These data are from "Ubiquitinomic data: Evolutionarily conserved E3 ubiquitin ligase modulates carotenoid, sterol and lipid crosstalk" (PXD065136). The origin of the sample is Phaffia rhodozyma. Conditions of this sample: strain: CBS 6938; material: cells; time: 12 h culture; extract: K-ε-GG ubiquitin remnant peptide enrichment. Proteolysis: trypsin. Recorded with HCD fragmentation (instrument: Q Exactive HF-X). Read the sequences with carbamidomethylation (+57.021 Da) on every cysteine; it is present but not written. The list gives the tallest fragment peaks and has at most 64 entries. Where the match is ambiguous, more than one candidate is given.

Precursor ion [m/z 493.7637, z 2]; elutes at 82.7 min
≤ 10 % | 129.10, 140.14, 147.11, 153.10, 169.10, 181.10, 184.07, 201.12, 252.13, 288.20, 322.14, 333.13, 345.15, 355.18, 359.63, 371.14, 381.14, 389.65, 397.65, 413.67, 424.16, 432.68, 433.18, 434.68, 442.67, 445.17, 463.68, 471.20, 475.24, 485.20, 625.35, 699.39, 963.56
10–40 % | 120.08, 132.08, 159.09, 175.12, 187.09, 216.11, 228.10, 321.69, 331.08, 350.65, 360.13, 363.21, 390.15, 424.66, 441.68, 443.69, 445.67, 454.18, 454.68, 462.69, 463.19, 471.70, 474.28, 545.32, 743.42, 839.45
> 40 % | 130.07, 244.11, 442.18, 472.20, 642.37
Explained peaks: 175.12 y1 | 288.20 y2 | 474.28 y3 | 545.32 y4 | 642.37 y5 | 321.69 y5^2 | 743.42 y6 | 244.11 b2 | 345.15 b3 | 625.35 y5-NH3 | 363.21 y6-H2O^2 | 216.11 a2 | 355.18 PAW internal | 159.09 W immonium
Candidates: {"GWTPAWIR": "confident"}
Elemental formula: C48H67N13O10 | Theoretical neutral mass: 985.5134 Da | Precursor error: -0.5 ppm | Intensity explained: 34% | Bond coverage: 6 of 7 | Taxon: Phaffia rhodozyma